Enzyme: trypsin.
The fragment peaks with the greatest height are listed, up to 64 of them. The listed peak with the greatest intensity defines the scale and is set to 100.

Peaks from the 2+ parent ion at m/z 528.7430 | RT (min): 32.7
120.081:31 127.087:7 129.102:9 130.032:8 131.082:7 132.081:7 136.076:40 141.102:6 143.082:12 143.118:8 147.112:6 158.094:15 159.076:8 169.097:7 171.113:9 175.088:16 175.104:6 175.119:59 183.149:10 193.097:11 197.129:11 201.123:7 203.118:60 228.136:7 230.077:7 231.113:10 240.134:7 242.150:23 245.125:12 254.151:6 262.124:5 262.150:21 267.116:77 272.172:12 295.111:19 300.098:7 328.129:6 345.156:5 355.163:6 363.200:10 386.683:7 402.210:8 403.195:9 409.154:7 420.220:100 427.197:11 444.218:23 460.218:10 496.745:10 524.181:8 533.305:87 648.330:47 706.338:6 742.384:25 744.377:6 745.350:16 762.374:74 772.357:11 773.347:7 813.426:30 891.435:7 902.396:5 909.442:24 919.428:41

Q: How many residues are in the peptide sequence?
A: Number of residues: 9.

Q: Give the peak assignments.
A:
ion	m/z
y1	175.119
y2	262.150
y3	363.200
y4	420.220
y5	533.305
y6	648.330
y7	762.374
y8	909.442
b2	295.111
b3	409.154
b4	524.181
y1-NH3	158.094
y2-NH3	245.125
y4-H2O	402.210
y4-NH3	403.195
y7-NH3	745.350
y8-H2O	891.435
b2-CH4SO	231.113
b3-CH4SO	345.156
a2	267.116
precursor-CH4SO^2	496.745
internal-GT-CO	131.082
internal-IG-CO	143.118
internal-GT	159.076
internal-IG	171.113
internal-ND	230.077
imm F	120.081

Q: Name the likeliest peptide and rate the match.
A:
- M(+15.99)FNDIGTSR, probability 0.99

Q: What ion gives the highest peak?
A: m/z 420.220 is assigned as y4, that is, the last 4 residues (GTSR), charge 1+.

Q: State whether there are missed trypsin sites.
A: None.

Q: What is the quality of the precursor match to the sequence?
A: The error is +0.8 ppm, given a calculated m/z of 528.7426.

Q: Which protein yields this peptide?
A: Cullin family profile domain-containing protein (PTSG_04332, F2U888, Salpingoeca rosetta), residues 514 to 522.